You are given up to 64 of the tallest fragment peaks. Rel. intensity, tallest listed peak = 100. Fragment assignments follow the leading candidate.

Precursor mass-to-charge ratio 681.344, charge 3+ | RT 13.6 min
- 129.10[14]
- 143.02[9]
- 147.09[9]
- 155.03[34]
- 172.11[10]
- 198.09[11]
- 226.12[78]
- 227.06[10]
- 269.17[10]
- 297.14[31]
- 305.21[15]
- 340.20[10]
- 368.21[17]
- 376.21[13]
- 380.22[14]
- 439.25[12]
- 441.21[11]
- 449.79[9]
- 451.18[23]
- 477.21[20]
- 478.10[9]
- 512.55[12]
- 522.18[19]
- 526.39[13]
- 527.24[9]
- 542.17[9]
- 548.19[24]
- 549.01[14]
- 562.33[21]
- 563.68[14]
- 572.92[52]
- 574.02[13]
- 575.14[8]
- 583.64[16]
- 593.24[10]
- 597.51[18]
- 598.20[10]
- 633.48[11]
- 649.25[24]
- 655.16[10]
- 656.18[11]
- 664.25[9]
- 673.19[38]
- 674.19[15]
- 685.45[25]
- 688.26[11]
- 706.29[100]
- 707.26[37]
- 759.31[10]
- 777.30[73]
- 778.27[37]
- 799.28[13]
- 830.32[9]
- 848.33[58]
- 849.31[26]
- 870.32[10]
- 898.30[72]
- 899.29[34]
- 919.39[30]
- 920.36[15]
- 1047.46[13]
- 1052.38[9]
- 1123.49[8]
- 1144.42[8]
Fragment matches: [(147.09, "y1+ +K"), (305.21, "y3+ +SA"), (376.21, "y4+ +A"), (477.21, "y5+ +T"), (548.19, "y6+ +A"), (649.25, "y7+ +T"), (706.29, "y8+ +G"), (777.30, "y9+ +A"), (848.33, "y10+ +A"), (919.39, "y11+ +A"), (1047.46, "y13+ +GA"), (1144.42, "y14+ +P"), (572.92, "y14++"), (685.45, "y17++ +PGA"), (673.19, "b6+"), (898.30, "b9+ +PGA"), (449.79, "b9++"), (1052.38, "b11+ +PG"), (1123.49, "b12+ +A"), (562.33, "b12++"), (598.20, "b13++ +A"), (633.48, "b14++ +A"), (759.31, "y9-H2O+"), (830.32, "y10-H2O+"), (198.09, "b2-H2O+"), (656.18, "b6-NH3+"), (799.28, "a8+"), (870.32, "a9+"), (688.26, "y8-H2O+ or b16-H2O++"), (478.10, "y5+ M+1"), (674.19, "b6+ M+1"), (707.26, "y8+ M+1"), (778.27, "y9+ M+1"), (899.29, "b9+ M+1"), (920.36, "y11+ M+1")]
What it could be:
1) SKENDVPGAPGAAAAGTATASAK [99%]
Modified residues: none | Theoretical neutral mass: 2041.0076 Da | Matched intensity: 64% | Bond coverage: 14 of 22 | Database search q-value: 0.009 | Source protein: non-specific serine/threonine protein kinase (msn, Q9W002) | Protein positions: 868-890 | Species: Drosophila melanogaster | Observed mass: 2041.010 Da | Residues the ladder does not order: S1-V6, P7-A9, S21-A22

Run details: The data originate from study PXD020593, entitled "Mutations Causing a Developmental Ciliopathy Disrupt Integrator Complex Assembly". The study's record names Drosophila melanogaster and Homo sapiens. Experimental condition: strain: S2. Protein digestion was performed with trypsin. The measurements were made on Orbitrap Fusion. Expect fragment mass errors of up to 0.5 m/z.